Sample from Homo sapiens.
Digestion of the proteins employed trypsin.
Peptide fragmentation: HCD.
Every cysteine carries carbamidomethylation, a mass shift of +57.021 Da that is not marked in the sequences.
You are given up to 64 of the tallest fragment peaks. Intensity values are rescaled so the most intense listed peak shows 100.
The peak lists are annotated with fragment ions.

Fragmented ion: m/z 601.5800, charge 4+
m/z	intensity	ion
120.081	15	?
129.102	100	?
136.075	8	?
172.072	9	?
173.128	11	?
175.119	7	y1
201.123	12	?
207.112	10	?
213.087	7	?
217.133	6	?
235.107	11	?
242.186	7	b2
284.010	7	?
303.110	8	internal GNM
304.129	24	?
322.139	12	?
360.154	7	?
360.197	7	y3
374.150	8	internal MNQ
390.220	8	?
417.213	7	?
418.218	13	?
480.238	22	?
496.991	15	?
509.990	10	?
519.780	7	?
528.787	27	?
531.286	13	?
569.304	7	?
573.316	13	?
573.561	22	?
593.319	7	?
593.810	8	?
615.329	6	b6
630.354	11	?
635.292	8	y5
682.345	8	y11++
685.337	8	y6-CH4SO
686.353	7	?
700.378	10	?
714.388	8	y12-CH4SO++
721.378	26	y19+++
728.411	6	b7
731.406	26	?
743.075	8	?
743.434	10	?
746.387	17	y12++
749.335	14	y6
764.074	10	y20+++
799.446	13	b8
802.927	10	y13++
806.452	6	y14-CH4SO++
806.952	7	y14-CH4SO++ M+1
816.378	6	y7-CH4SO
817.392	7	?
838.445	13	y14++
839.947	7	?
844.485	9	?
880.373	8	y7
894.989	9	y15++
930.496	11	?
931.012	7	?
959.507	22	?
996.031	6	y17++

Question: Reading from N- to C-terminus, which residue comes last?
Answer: Arginine, R.

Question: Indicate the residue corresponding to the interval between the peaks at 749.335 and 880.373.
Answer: Gap of 131.038 observed, consistent with residue mass 131.040 for methionine (M).

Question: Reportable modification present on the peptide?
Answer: Yes, it is modified: oxidation on M18.

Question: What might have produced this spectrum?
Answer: IKGNMALAIKLEKLMNQM(ox)NAR
Confidence: near certain

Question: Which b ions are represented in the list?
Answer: b2, b6, b7 and b8.

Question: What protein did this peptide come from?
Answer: Hydroxysteroid dehydrogenase-like protein 2 (HSDL2, Q6YN16), residues 397 to 417.